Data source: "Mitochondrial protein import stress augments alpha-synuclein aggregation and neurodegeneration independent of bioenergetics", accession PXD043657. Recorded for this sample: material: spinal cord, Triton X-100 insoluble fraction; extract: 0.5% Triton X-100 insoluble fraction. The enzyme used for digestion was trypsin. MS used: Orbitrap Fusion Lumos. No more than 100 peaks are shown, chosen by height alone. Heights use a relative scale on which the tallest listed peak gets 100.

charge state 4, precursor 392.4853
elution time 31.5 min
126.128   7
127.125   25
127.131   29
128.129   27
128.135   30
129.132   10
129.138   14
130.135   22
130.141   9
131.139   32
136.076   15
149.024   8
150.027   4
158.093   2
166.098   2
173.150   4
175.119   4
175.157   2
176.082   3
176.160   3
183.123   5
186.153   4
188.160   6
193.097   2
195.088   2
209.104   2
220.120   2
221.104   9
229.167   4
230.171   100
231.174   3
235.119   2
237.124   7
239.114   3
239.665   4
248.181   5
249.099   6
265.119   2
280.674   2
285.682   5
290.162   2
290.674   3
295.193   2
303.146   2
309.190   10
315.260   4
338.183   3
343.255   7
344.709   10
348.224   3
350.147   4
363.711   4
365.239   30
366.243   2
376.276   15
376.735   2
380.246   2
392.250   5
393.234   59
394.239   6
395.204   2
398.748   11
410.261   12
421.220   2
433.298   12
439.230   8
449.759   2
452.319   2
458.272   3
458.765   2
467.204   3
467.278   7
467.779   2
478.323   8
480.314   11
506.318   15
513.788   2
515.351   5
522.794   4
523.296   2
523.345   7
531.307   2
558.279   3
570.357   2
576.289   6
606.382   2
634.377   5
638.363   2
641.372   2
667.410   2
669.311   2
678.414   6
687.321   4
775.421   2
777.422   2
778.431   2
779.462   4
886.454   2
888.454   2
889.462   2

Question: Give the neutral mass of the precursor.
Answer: By the relation M = (m/z − 1.00728) × 4, M is 1565.912 Da.

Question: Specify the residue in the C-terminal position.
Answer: Lysine, K.

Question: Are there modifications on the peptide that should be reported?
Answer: Yes. Reportable: a TMT 6/10/11-plex tag on the N-terminus and a TMT 6/10/11-plex tag on K8.

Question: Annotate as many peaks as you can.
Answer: {"376.276": "y1 +K(tmt)", "348.224": "y3++ +YR", "398.748": "y4++ +T", "467.278": "y5++ +H", "531.307": "y6++ +Q", "506.318": "b2 +(tmt)-YI", "634.377": "b3 +Q", "515.351": "y2-NH3", "678.414": "y3-NH3", "779.462": "y4-NH3", "458.272": "y5-H2O++", "458.765": "y5-NH3++", "522.794": "y6-NH3++", "365.239": "a1", "478.323": "a2", "606.382": "a3", "421.220": "internal TYR", "558.279": "internal HTYR", "136.076": "imm. Y", "230.171": "cleaved tag", "126.128": "reporter", "127.125": "reporter", "127.131": "reporter", "128.129": "reporter", "128.135": "reporter", "129.132": "reporter", "129.138": "reporter", "130.135": "reporter", "130.141": "reporter", "131.139": "reporter", "231.174": "cleaved tag isotope", "366.243": "a1 isotope", "467.779": "y5++ isotope", "523.296": "y6-NH3++ isotope"}

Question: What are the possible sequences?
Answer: (tmt)-YIQHTYRK(tmt)
Probability correct: 0.98

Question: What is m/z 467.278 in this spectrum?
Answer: m/z 467.278 represents y5++, namely the last 5 residues (HTYRK), charge 2+.

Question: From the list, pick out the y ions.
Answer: y1, y3, y4, y5 and y6.